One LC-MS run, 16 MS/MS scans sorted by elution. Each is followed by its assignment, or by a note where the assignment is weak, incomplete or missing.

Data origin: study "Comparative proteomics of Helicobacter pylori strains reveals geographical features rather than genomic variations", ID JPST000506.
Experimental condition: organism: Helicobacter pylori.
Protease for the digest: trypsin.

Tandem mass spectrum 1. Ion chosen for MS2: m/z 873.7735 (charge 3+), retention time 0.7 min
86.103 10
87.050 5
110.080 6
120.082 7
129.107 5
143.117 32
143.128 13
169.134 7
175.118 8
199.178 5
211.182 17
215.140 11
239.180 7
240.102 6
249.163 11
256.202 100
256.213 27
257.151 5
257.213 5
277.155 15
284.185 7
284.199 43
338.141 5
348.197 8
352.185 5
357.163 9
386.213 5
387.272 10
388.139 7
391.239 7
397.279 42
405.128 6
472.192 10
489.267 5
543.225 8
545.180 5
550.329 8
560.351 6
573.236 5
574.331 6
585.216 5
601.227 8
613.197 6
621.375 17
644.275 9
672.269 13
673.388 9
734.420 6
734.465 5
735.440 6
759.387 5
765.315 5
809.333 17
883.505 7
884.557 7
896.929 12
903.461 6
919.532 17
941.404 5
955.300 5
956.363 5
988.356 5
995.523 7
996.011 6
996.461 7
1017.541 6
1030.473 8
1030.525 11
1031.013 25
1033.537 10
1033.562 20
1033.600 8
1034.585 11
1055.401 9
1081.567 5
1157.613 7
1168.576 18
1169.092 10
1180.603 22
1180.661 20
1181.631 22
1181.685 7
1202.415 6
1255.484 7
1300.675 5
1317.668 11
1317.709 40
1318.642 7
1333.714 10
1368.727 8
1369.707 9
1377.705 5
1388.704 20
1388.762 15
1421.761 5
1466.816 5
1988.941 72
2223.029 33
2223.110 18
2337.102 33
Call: [Carbamidomethyl]-LILYAPVC[Carbamidomethyl]DEAHFNNAIAYLVR (likely)
Peak annotations: a2 = 256.20, y17 = 1988.94, b2 = 284.20, b3 = 397.28, y11 = 1317.71, y19 = 2223.03, a1 = 143.12, y10 = 1180.66, y9 = 1033.56, y20^2+ = 1168.58, y5 = 621.38, y8 = 919.53, y12 = 1388.76, int. LY = 277.16, int. PVC[Carbamidomethyl]DEA = 672.27, y15^2+ = 896.93, y18^2+ = 1030.53, y3 = 387.27, int. PVC[Carbamidomethyl] = 357.16, y4 = 550.33, y1 = 175.12, int. PVC[Carbamidomethyl]DE = 601.23, immonium F = 120.08, b4 = 560.35, y11-NH3 = 1300.68, y6 = 734.47, y13^2+ = 759.39

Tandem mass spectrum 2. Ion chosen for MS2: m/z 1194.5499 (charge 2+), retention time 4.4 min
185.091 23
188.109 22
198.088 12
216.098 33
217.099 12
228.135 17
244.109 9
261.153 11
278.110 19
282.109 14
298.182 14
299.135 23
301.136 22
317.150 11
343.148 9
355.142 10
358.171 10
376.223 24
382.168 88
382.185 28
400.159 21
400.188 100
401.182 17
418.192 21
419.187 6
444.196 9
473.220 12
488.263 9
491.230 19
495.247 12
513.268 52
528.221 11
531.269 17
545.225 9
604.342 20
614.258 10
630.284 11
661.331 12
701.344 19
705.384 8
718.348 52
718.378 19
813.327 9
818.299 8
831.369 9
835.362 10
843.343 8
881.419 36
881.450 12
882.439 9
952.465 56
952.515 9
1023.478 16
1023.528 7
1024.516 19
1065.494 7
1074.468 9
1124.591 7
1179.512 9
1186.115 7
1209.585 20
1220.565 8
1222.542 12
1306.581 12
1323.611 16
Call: [Carbamidomethyl]-SATTLFGSGWNWAAYNLDTQK (likely)
Peak annotations: b4-H2O = 400.19, y8 = 952.47, b5-H2O = 513.27, b2 = 216.10, y3 = 376.22, b3-H2O = 299.14, b4 = 418.19, y5 = 604.34, y10 = 1209.59, y6 = 718.38, y6-NH3 = 701.34, b5 = 531.27, int. NL = 228.14, y11 = 1323.61, b2-H2O = 198.09, y7 = 881.45, y11-NH3 = 1306.58, b3 = 317.15, int. GW = 244.11, y9 = 1023.53, b10 = 1065.49

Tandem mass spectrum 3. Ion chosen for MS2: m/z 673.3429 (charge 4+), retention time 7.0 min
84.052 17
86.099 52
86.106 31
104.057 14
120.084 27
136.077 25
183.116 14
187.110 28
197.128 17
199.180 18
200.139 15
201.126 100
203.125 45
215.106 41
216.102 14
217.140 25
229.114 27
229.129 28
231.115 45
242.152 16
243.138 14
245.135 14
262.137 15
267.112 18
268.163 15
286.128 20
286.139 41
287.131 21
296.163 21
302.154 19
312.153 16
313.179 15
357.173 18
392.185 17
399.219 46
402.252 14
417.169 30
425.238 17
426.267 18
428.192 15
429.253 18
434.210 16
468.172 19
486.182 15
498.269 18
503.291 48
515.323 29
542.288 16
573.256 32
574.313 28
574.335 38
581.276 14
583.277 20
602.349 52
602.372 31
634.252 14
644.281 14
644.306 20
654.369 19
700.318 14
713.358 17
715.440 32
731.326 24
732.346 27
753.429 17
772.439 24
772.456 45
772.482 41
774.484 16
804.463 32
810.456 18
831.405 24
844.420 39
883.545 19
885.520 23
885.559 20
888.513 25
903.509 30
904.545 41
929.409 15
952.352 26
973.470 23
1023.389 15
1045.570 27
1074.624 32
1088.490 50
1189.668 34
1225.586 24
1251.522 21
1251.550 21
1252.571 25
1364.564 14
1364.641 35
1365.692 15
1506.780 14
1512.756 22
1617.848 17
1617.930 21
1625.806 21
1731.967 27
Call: MVVSVPATSANLGPGFDC[Carbamidomethyl]LGLSLNLR picked at isotope +2 (possible); else MVVSVPATSAN[Deamidated]LGPGFDC[Carbamidomethyl]LGLSLNLR picked at isotope +1 (possible)
Peak annotations for the first candidate: immonium L/I = 86.10, b2 = 231.12, y7 = 772.46, y6 = 715.44, y5 = 602.37, y4 = 515.32, y9 = 1045.57, b17-H2O = 1625.81, y8 = 885.56, b5-H2O = 498.27, y3 = 402.25

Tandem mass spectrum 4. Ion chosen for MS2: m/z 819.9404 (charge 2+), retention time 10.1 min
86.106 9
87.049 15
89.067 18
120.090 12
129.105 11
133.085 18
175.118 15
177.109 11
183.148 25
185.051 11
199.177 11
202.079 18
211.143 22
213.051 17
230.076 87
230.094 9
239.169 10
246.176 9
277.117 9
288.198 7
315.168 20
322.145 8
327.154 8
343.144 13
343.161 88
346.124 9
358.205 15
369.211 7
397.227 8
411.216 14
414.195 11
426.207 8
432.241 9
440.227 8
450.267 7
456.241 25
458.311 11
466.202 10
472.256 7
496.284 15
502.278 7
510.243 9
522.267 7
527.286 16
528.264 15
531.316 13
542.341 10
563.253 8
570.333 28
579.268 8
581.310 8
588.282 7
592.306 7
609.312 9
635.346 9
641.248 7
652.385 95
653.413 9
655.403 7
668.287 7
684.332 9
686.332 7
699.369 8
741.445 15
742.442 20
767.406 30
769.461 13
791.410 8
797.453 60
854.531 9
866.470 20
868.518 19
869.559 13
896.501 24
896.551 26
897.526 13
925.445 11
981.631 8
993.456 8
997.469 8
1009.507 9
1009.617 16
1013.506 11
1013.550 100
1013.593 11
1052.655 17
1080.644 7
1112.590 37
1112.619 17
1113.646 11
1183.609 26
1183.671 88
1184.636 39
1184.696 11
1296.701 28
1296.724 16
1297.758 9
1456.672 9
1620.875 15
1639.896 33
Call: DNLIAVFVDH[Carbamidomethyl]GLLR (likely)
Peak annotations: y8 = 1013.55, y5 = 652.39, b3 = 343.16, y10 = 1183.67, b2 = 230.08, y6 = 767.41, b4 = 456.24, a3 = 315.17, y7 = 866.47, a2 = 202.08, b2-NH3 = 213.05, y9 = 1112.62, y11 = 1296.72, b5 = 527.29, y1 = 175.12, y4 = 458.31, int. VDH[Carbamidomethyl]G = 466.20, b5-NH3 = 510.24, b6-NH3 = 609.31, y5-NH3 = 635.35, y2 = 288.20

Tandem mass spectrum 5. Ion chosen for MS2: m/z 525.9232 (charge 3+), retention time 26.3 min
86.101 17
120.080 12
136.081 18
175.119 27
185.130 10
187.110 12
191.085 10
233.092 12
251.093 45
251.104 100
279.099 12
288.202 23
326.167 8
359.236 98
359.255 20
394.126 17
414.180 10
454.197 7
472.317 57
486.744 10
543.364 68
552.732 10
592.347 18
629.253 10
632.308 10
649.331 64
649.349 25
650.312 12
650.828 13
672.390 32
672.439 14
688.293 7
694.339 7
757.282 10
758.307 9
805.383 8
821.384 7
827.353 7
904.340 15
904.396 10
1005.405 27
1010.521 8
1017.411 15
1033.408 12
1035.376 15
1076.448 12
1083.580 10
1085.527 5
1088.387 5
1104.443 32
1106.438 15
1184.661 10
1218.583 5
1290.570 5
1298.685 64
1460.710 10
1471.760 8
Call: DYDVLFEEAIALR with a sodium ion in place of a proton (+21.982 Da); the site is not settled (probable)
Peak annotations: a2 = 251.10, y3 = 359.24, y5 = 543.36, y4 = 472.32, b9 = 1104.44, y1 = 175.12, y11^2+ = 649.35, y2 = 288.20, b3 = 394.13, immonium F = 120.08, b2 = 279.10, b8 = 1033.41, a9 = 1076.45, int. AI = 185.13, y9 = 1083.58

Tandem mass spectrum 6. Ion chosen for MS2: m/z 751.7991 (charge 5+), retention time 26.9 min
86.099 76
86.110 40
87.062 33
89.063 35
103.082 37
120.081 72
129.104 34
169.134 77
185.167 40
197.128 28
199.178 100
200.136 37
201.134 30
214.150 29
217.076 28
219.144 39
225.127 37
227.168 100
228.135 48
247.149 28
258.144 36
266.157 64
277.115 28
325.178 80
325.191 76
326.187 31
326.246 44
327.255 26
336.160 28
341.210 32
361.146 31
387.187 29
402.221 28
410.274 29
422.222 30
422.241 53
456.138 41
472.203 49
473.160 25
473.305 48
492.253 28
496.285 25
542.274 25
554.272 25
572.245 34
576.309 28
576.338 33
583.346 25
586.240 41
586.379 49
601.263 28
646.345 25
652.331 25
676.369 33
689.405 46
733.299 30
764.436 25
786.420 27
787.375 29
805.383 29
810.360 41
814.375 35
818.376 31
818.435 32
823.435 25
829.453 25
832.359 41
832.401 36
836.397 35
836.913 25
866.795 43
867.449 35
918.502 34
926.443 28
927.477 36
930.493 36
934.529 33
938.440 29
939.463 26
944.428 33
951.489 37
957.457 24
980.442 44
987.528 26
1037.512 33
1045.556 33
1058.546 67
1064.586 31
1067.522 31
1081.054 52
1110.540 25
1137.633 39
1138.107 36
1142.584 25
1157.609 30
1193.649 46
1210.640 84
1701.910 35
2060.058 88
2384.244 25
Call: LIVFLN[Deamidated]ENNVPVQLTSISAPEHKFEGLTQIFQK (possible); else LIVFLNENN[Deamidated]VPVQLTSISAPEHKFEGLTQIFQK (unlikely); else LIVFLNEN[Deamidated]NVPVQLTSISAPEHKFEGLTQIFQK (unlikely)
Peak annotations for the first candidate: a2 = 199.18, y18 = 2060.06, y10 = 1210.64, immonium L/I = 86.10, immonium F = 120.08, b9 = 1058.55, y3 = 422.24, y19^2+ = 1081.05, int. LN[Deamidated]EN = 472.20, b4 = 473.31, b3 = 326.25, y23^3+ = 866.80, b8-NH3 = 927.48, y16^2+ = 930.49, y2-NH3 = 258.14, y14 = 1701.91, y8 = 934.53, y9-H2O = 1045.56, b10 = 1157.61, int. PEHK = 492.25, y6 = 764.44, y5-NH3 = 646.35, int. N[Deamidated]ENN = 473.16, y21-H2O = 2384.24

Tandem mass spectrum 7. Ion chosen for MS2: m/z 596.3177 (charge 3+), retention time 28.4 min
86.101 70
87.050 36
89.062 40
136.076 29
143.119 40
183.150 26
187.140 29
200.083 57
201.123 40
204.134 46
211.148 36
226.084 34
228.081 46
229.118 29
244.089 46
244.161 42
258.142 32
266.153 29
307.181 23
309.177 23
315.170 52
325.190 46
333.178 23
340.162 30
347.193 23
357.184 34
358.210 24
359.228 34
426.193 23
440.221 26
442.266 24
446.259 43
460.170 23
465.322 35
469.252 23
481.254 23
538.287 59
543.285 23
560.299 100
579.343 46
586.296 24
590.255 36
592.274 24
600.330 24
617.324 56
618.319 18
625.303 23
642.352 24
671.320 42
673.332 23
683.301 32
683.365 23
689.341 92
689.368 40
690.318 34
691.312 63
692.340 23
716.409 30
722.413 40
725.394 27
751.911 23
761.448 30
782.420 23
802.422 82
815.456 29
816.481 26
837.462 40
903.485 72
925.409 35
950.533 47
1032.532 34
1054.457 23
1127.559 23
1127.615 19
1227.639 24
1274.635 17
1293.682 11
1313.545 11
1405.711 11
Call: GINPLFLETLENLEK[Carbamidomethyl] (likely)
Peak annotations: y4 = 560.30, y5 = 689.34, y6 = 802.42, y7 = 903.49, y2-H2O = 315.17, y1 = 204.13, y3 = 446.26, a2 = 143.12, y8 = 1032.53, int. PLF = 358.21, b6 = 642.35, b11 = 1227.64, y2 = 333.18, y4-NH3 = 543.29, y12^2+ = 751.91, y9-H2O = 1127.62

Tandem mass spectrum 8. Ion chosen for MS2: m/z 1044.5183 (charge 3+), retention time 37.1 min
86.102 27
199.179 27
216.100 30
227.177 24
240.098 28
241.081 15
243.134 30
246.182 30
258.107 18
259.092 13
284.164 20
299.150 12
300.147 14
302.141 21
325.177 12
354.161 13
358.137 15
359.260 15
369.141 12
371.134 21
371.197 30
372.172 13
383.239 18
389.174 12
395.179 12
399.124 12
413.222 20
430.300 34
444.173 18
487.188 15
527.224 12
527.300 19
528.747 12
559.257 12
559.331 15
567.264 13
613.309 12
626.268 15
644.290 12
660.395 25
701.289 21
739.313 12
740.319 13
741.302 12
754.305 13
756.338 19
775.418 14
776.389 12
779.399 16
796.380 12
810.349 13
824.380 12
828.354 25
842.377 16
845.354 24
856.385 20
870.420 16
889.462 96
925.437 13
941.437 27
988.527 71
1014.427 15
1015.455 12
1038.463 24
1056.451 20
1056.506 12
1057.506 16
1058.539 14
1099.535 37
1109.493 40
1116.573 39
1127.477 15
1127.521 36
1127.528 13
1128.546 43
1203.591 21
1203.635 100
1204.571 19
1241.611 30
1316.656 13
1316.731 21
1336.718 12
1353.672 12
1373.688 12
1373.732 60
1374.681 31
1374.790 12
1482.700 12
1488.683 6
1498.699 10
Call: LLEEQGGDVDALIEQM[Oxidation]GLSQVNDTEAIVK picked at isotope +1 (probable)
Peak annotations: y11 = 1203.64, y8 = 889.46, y9 = 988.53, y13 = 1373.73, b11-H2O = 1109.49, y10 = 1116.57, b11 = 1127.52, y4 = 430.30, y2 = 246.18, a2 = 199.18, y6 = 660.40, b10-H2O = 1038.46, b2 = 227.18, y12 = 1316.73, int. EEQG = 444.17, b8 = 842.38, int. QGGD = 358.14, y3 = 359.26, y7 = 775.42, b5 = 613.31, b13 = 1353.67, b8-H2O = 824.38

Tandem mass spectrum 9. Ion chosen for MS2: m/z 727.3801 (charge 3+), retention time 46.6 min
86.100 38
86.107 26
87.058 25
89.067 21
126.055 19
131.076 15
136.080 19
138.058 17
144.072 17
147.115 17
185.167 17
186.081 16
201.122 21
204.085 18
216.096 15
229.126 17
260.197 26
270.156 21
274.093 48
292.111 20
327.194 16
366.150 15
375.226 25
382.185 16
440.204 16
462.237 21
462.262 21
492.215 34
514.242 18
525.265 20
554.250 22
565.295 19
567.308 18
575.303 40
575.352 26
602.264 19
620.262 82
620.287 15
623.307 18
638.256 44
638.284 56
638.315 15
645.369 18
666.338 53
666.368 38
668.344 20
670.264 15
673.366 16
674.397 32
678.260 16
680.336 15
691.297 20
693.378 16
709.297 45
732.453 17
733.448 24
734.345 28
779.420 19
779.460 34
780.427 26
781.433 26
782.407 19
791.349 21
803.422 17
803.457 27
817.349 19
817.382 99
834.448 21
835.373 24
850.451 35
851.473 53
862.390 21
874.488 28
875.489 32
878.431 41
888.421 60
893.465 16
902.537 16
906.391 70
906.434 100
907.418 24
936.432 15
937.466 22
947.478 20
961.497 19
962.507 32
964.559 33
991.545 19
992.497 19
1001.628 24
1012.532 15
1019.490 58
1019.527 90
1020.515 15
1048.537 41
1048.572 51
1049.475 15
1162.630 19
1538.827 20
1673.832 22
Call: [Carbamidomethyl]-RYDELTALLSSAEVISDIK (possible); else RYD[Carbamidomethyl]ELTALLSSAEVISDIK (unlikely)
Peak annotations for the first candidate: b7 = 906.43, b6-H2O = 817.38, b8 = 1019.53, b7-H2O = 888.42, y10 = 1048.54, b3 = 492.22, y6 = 674.40, b5 = 734.35, y8 = 874.49, y7 = 803.46, y2 = 260.20, y3 = 375.23, y4 = 462.26, b14^2+ = 803.42, y1 = 147.12, y17-H2O^2+ = 893.47, b12-H2O^2+ = 680.34

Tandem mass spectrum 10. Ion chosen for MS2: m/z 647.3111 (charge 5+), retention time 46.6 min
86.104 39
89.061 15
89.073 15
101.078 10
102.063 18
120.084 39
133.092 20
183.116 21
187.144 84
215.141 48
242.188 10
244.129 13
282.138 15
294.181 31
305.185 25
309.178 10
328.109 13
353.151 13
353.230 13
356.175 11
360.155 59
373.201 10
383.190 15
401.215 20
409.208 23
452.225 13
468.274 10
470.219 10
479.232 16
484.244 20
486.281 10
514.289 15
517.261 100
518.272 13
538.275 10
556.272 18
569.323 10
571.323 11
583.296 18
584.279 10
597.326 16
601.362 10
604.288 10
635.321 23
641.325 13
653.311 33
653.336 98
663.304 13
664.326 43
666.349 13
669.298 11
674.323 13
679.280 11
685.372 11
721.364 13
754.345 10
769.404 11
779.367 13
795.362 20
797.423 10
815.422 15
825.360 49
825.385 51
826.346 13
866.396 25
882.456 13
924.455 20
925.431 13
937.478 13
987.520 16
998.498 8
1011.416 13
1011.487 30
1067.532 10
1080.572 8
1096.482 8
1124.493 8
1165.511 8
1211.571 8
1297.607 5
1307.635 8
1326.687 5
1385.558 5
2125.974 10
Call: TLLKPDDVM[Oxidation]DGVASMIHEVGIEAMFPDGTK (possible)
Peak annotations: y5 = 517.26, a2 = 187.14, int. FPD = 360.16, b2 = 215.14, y6 = 664.33, y8 = 866.40, y3 = 305.19, y7 = 795.36

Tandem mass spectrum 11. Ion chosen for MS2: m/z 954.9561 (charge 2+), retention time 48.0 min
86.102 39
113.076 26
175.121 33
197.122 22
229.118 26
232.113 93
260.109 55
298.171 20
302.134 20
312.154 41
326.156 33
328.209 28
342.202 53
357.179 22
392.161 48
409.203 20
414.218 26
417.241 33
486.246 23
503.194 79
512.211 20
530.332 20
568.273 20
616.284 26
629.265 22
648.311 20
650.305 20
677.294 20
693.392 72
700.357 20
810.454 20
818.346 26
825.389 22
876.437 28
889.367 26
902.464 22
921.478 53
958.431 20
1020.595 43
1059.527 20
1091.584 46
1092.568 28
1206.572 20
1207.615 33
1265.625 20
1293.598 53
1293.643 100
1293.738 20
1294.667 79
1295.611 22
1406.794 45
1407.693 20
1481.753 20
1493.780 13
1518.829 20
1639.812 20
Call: [Carbamidomethyl]-MADQISDAVLDYIIER (likely)
Peak annotations: y11 = 1293.64, a2 = 232.11, b4 = 503.19, y5 = 693.39, b2 = 260.11, y1 = 175.12, y3 = 417.24, b5 = 616.28, b7 = 818.35, b8 = 889.37, int. DQI = 357.18, y4 = 530.33

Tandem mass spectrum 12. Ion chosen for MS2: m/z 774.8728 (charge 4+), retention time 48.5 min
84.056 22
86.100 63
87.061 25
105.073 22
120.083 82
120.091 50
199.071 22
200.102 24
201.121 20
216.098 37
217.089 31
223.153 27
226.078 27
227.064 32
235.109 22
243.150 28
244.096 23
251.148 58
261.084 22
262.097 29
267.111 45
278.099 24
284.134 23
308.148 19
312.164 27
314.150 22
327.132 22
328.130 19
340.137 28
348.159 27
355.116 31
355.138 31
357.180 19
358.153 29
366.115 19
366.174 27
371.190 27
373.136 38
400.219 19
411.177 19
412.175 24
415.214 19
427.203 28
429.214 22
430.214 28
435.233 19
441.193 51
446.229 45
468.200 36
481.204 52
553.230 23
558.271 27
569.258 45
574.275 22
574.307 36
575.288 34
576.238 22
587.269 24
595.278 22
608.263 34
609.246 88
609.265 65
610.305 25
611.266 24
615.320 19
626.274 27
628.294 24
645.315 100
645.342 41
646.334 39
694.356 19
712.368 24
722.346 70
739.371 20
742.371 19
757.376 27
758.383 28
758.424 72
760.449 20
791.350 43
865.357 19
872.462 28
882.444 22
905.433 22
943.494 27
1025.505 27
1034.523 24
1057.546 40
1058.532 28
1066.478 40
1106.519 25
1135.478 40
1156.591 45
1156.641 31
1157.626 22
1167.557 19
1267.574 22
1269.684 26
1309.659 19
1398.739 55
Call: HIDN[Deamidated]QISQESVDSMIEIVNANFSLVHR (probable)
Peak annotations: immonium F = 120.08, y6 = 758.42, b6 = 722.35, b5 = 609.27, b2 = 251.15, y12 = 1398.74, b4 = 481.20, b7-H2O = 791.35, b9 = 1066.48, y9 = 1057.55, b10-H2O = 1135.48, y10 = 1156.64, y7 = 872.46, a2 = 223.15, b3-H2O = 348.16, b3 = 366.17, y8 = 943.49, y11 = 1269.68

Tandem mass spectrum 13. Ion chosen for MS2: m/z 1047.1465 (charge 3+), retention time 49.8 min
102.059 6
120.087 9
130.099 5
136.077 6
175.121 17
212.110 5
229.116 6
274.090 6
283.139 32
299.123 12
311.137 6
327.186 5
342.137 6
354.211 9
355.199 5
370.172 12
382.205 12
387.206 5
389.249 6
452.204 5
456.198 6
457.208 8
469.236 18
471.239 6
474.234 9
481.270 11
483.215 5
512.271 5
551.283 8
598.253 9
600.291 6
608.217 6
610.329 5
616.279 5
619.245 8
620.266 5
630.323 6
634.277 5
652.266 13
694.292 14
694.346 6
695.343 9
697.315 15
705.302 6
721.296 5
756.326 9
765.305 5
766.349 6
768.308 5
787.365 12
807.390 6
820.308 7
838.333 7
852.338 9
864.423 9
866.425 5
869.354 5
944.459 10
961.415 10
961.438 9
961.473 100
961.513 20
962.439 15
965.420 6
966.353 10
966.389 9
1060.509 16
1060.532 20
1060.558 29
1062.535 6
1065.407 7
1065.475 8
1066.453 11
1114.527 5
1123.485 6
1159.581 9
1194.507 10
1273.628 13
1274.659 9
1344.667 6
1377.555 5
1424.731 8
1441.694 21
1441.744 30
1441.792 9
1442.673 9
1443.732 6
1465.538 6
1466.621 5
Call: N[Deamidated]PENYFAEVEQAAFSPANVVPGIGYSPDR (possible); else NPEN[Deamidated]YFAEVEQAAFSPANVVPGIGYSPDR (unlikely)
Peak annotations for the first candidate: y9 = 961.47, int. PAN = 283.14, y14 = 1441.74, y10 = 1060.53, y1 = 175.12, y3-NH3 = 370.17, y9-NH3 = 944.46, b10 = 1194.51, y8 = 864.42, y4 = 474.23, b8 = 966.39, y14-NH3 = 1424.73, b5 = 619.25, y4-NH3 = 457.21, b7-NH3 = 820.31, y7 = 807.39, immonium Y = 136.08, y13 = 1344.67, y3 = 387.21, y5-NH3 = 620.27

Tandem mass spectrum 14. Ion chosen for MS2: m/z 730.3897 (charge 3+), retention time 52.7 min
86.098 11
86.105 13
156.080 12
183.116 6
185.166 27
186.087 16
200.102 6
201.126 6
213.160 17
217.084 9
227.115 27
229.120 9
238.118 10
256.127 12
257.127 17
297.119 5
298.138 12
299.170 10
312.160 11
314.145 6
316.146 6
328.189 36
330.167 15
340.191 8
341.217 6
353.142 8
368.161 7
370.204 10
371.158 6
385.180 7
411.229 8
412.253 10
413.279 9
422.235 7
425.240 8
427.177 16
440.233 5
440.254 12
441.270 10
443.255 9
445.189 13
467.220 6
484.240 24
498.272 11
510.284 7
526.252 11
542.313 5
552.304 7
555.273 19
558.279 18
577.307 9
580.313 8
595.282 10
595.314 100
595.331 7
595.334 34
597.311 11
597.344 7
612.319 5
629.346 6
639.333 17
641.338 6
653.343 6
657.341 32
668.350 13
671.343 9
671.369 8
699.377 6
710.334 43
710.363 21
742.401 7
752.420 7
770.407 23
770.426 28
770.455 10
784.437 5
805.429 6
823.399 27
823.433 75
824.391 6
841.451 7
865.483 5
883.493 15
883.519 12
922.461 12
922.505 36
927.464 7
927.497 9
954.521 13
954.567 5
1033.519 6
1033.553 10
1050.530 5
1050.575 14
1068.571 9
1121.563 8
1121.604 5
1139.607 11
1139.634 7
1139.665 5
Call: IVDLSEIIANAQVIDPSALAH (confident)
Peak annotations: y6 = 595.31, y8 = 823.43, y7 = 710.33, b3 = 328.19, y9 = 922.51, b6 = 657.34, b7 = 770.43, y2 = 227.12, a2 = 185.17, b2 = 213.16, int. ANA = 257.13, b6-H2O = 639.33, int. AN = 186.09, int. LSE = 330.17, y10 = 1050.58, int. PSALA = 440.25, b8 = 883.52, y5 = 498.27, immonium L/I = 86.10, int. IAN = 299.17, int. IIAN = 412.25, b4 = 441.27, int. SE = 217.08, int. DL = 229.12, a4 = 413.28, y6-H2O = 577.31, int. VIDP = 425.24, y4 = 411.23, b11 = 1139.63, b5-H2O = 510.28, b7-H2O = 752.42, y11-H2O^2+ = 552.30, int. NAQ = 314.15, int. QVI = 341.22, int. AQ = 200.10, int. LS = 201.13, y8-H2O = 805.43, int. DPSA = 371.16, y10-NH3 = 1033.52, y11 = 1121.60, b9 = 954.57

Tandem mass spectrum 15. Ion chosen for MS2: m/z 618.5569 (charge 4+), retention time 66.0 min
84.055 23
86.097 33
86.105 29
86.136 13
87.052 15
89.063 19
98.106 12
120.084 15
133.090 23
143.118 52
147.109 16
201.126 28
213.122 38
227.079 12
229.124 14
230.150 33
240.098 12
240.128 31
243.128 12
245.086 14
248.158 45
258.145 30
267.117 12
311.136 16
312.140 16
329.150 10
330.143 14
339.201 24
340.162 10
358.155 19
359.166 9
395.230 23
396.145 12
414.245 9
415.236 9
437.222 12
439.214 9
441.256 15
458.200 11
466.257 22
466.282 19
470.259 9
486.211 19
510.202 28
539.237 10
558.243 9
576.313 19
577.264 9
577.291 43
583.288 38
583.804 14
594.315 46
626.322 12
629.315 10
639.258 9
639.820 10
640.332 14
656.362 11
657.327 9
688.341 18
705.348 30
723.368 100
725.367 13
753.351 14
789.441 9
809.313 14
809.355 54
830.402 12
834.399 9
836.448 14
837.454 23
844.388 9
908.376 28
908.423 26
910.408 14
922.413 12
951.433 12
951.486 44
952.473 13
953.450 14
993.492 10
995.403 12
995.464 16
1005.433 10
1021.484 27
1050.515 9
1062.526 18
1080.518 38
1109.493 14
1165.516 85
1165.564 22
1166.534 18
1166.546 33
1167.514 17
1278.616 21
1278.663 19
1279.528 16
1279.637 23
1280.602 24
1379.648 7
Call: [Carbamidomethyl]-LSVGIEHEQDLLEDLEQAFTK (possible)
Peak annotations: y6 = 723.37, a1 = 143.12, y5 = 594.32, y2 = 248.16, y8 = 951.49, y5-NH3 = 577.29, y9 = 1080.52, b10^2+ = 583.29, immonium L/I = 86.10, a2 = 230.15, b2 = 258.15, y6-H2O = 705.35, b3-H2O = 339.20, y3 = 395.23, b10 = 1165.56, y4 = 466.26, b11 = 1278.62, y5-H2O = 576.31, y9-H2O = 1062.53, y7 = 836.45, b6 = 656.36, b11^2+ = 639.82, b9 = 1050.52, int. QDLL = 470.26

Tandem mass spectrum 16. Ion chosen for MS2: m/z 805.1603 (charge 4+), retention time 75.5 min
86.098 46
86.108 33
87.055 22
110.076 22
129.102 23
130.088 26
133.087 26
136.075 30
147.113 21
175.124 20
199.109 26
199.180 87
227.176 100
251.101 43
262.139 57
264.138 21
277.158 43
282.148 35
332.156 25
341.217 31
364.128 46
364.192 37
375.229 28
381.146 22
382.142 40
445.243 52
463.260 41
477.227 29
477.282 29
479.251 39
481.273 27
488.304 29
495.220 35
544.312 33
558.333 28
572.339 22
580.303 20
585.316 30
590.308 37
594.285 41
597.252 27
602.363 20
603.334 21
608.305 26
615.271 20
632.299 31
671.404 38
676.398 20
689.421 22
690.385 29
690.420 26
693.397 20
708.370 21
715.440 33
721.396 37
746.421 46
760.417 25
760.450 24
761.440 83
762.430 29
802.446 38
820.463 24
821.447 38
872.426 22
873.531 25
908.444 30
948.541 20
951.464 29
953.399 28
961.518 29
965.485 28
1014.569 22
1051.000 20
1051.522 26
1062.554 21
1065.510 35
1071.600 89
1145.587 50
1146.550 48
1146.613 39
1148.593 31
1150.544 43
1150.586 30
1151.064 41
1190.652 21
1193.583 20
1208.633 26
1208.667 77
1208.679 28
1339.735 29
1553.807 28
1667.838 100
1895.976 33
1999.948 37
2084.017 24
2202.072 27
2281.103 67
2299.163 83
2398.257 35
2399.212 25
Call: LLMSYLVVPTTANFNN[Deamidated]VMHGGELLNLLDK (likely); else LLMSYLVVPTTANFN[Deamidated]NVMHGGELLNLLDK (unlikely); else LLMSYLVVPTTAN[Deamidated]FNNVMHGGELLNLLDK (unlikely)
Peak annotations for the first candidate: b2 = 227.18, y15 = 1667.84, y10 = 1071.60, a2 = 199.18, y21 = 2299.16, y11 = 1208.67, y21-H2O = 2281.10, y2 = 262.14, b4 = 445.24, immonium L/I = 86.10, int. MSY = 382.14, b7-H2O = 802.45, b5-H2O = 590.31, b6 = 721.40, b19-NH3^2+ = 1065.51, y6 = 715.44, int. PTTANF = 632.30, int. LLN = 341.22, immonium Y = 136.08, y5-NH3 = 585.32, y4 = 488.30, y14 = 1553.81, y3 = 375.23, y20 = 2202.07, y1-NH3 = 130.09, b5 = 608.31, y19-NH3 = 2084.02, b7 = 820.46, y1-H2O = 129.10, y9 = 1014.57, immonium N = 87.06, y11-H2O = 1190.65, y1 = 147.11, a6 = 693.40, y5 = 602.36